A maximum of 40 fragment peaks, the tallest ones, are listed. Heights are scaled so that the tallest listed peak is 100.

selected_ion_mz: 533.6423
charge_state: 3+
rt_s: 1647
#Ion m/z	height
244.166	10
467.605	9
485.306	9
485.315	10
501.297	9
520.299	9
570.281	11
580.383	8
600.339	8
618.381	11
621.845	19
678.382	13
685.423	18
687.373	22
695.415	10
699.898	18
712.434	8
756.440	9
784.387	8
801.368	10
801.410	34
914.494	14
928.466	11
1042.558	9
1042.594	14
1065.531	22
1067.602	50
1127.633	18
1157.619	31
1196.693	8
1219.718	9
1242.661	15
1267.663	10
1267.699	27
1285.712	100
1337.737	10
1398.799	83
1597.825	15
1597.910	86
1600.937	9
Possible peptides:
#1 SLIKDKINSENLPK - very strong
Mods: none; Chemical formula: C70H123N19O23; Bonds covered: 11 of 13; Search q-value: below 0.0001; From protein: Isoprenyl transferase (uppS, A0A3M7TCT1); Residues: 2-15
Interpreted peaks:
- y2, 244.166
- internal IKDK, 485.306
- y5, 600.339
- b11++, 621.845
- b12++, 678.382
- b6, 685.423
- y6, 687.373
- y12++, 699.898
- y13++, 756.440
- y7-NH3, 784.387
- y7, 801.410
- y8, 914.494
- y9, 1042.594
- y10, 1157.619
- b11, 1242.661
- y11-H2O, 1267.699
- y11, 1285.712
- b12-H2O, 1337.737
- y12, 1398.799

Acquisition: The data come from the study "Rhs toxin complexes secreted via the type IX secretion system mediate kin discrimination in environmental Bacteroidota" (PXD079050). The sample comes from Chryseobacterium nematophagum. Experimental condition: material: culture supernatant (secreted proteins); time: overnight culture; extract: TCA precipitation. Proteins were subjected to digestion with trypsin. Which instrument? timsTOF HT.